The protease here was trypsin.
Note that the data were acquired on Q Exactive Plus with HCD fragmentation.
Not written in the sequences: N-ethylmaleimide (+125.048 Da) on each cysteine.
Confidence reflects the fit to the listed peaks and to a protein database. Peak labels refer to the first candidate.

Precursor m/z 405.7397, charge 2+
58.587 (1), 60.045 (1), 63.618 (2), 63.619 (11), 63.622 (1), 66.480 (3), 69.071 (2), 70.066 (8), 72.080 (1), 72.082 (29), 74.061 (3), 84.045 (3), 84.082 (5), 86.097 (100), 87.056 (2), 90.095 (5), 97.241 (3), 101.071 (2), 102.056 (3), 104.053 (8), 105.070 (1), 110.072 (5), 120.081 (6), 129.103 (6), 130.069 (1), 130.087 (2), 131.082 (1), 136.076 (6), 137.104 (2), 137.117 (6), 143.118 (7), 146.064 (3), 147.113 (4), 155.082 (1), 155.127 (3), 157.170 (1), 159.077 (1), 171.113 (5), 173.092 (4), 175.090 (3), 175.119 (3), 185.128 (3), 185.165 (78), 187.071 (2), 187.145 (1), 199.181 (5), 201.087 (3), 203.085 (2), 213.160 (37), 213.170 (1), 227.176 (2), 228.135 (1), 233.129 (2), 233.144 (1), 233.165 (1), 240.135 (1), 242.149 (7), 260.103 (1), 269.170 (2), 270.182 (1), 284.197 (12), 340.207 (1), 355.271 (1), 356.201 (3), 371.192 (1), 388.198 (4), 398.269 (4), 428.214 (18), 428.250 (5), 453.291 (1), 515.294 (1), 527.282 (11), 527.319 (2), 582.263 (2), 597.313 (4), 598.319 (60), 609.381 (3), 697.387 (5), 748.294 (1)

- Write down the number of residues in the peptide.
  Number of residues: 8.

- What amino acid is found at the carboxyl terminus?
  Arginine (R)

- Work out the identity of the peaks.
  72.08 -> imm. V, 84.05 -> imm. E-18, 86.10 -> imm. L/I, 102.06 -> imm. E, 143.12 -> int. VA-28, 159.08 -> int. GE-28, 171.11 -> int. VA, 185.13 -> y1, 185.17 -> a2, 187.07 -> int. GE, 213.16 -> b2, 228.14 -> int. AVG, 242.15 -> y2, 270.18 -> int. VAV, 284.20 -> b3, 371.19 -> y3, 428.21 -> y4, 527.28 -> y5, 598.32 -> y6, 697.39 -> y7

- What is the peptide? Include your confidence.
  IVAVGEGR[Label:13C(6)15N(4)] (firm, 99%)